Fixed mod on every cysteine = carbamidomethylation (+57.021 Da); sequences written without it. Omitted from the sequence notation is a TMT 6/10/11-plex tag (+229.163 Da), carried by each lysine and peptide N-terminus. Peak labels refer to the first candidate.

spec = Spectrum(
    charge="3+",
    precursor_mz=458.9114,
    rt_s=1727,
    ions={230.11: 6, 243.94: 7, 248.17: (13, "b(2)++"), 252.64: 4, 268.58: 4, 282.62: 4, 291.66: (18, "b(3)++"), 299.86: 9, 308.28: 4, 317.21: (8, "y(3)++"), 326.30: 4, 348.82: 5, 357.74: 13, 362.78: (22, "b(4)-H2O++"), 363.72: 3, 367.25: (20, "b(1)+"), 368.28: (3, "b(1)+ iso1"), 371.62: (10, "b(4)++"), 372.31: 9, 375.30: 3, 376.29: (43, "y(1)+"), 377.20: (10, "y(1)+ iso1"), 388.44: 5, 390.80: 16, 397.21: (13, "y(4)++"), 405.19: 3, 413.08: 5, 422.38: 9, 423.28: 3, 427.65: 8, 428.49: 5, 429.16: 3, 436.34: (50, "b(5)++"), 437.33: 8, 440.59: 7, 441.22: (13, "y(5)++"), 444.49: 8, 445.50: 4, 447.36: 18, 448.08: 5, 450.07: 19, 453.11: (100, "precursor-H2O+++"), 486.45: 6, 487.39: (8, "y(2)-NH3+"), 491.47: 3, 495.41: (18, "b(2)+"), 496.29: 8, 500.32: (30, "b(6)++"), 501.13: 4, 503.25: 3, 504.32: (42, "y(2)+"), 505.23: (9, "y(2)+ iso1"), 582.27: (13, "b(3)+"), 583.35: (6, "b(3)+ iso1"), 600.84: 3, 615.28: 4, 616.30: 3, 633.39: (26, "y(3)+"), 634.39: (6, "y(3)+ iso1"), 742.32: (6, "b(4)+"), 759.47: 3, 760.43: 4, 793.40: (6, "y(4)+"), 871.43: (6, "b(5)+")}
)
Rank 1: HQSCEQK
Probability correct: 99%
Calculated monoisotopic mass: 1373.7127 Da
Share of listed intensity explained: 67%
Cleavages seen: 6 of 6
Protein's organism: Homo sapiens
Observed mass: 1373.712 Da
Order not shown by the fragments: none

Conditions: Organism(s): Homo sapiens. The proteins were cleaved with trypsin. Fragmentation by CID; spectra measured on Orbitrap Fusion. Fragment masses are of low resolution, good to about 0.5 m/z.